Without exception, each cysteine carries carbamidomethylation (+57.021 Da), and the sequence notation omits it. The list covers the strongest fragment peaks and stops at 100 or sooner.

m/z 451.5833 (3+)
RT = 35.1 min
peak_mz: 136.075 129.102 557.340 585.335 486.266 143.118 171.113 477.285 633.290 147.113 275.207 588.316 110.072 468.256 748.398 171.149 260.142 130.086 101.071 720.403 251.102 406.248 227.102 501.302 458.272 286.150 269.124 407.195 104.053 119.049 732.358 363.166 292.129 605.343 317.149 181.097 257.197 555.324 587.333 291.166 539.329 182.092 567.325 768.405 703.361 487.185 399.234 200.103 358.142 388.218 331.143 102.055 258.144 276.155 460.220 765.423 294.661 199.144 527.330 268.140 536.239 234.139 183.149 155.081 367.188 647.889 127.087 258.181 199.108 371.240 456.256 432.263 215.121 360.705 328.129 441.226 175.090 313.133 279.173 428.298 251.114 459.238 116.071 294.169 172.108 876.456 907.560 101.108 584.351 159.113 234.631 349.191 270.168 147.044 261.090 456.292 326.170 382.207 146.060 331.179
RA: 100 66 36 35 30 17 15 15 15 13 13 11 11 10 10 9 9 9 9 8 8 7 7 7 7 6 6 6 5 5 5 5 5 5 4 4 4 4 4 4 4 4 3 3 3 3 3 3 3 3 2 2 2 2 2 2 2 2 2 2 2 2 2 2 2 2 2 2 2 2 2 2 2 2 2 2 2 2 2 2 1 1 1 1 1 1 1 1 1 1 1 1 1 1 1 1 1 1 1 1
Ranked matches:
1. ERLSVYQAMKK 99%
Modified residues: none; Formula: C59H101N17O17S; Calculated monoisotopic mass: 1351.7282 Da; Bonds covered: 9 of 10; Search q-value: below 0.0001; Source protein: Plectin (Plec, Q9QXS1); Species: Mus musculus; Precursor neutral mass: 1351.728 Da; Order not shown by the fragments: E1-R2
Fragment assignments: 136.075 -> imm. Y, 129.102 -> y1-H2O, 557.340 -> a5, 585.335 -> b5, 486.266 -> b4, 477.285 -> y4, 147.113 -> y1, 275.207 -> y2, 588.316 -> y5-NH3, 468.256 -> b4-H2O, 748.398 -> b6, 260.142 -> int(MK), 130.086 -> y1-NH3, 101.071 -> imm. Q, 720.403 -> a6, 406.248 -> y3, 458.272 -> a4, 286.150 -> b2, 269.124 -> b2-NH3, 104.053 -> imm. M, 363.166 -> int(YQA), 292.129 -> int(YQ), 605.343 -> y5, 257.197 -> y2-H2O, 567.325 -> b5-H2O, 768.405 -> y6, 399.234 -> b3, 200.103 -> int(QA), 331.143 -> int(QAM), 102.055 -> a1, 294.661 -> y5-NH3 2+, 268.140 -> b2-H2O, 258.181 -> y2-NH3, 371.240 -> a3, 459.238 -> int(QAMK), 172.108 -> int(QA-CO), 876.456 -> b7, 101.108 -> imm. K, 234.631 -> b4-H2O 2+, 456.292 -> int(RLSV), 382.207 -> b3-NH3, 331.179 -> int(AMK)

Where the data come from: Sample organism: Mus musculus. Recorded for this sample: fraction: SAX fraction pH 11. enzyme=trypsin. Fragmentation type: HCD.